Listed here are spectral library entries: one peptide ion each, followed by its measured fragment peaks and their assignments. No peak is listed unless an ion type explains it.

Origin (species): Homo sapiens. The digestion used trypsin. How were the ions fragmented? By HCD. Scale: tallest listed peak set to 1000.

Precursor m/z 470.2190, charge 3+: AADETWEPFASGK
[102.056,289] [imm(E)];
[115.086,246] [a2];
[120.079,99] [imm(F)];
[129.101,73] [y1-18];
[143.080,80] [b2];
[147.110,52] [y1];
[159.091,125] [imm(W)];
[204.134,96] [y2];
[255.142,44] [y5^2+];
[258.109,93] [b3];
[288.136,54] [int TW];
[291.169,198] [y3];
[303.665,882] [y6^2+];
[346.124,51] [int DET];
[362.204,204] [y4];
[387.149,93] [b4];
[464.208,57] [parent-18^3+];
[488.201,92] [b5];
[509.277,75] [y5];
[588.315,88] [y6-18];
[606.326,1000] [y6];
[656.268,128] [b6-18];
[717.361,53] [y7-18];
[735.363,83] [y7];
[1047.448,49] [b9]
How sure: very high

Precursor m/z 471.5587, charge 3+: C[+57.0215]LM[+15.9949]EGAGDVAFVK
[120.079,255] [imm(F)];
[147.111,242] [y1];
[186.086,168] [int GAG];
[228.170,141] [y2-18];
[246.127,168] [a2];
[246.181,221] [y2];
[272.125,275] [int GDV];
[318.181,161] [int VAF];
[339.696,175] [y6^2+];
[368.206,175] [y7^2+];
[393.254,252] [y3];
[464.286,664] [y4];
[465.550,275] [parent-18^3+];
[550.201,185] [b4];
[563.355,571] [y5];
[589.214,279] [b5-18];
[607.226,537] [b5];
[660.247,154] [b6-18];
[678.256,295] [b6];
[678.387,352] [y6];
[735.410,1000] [y7];
[806.446,195] [y8];
[850.309,312] [b8]
How sure: very high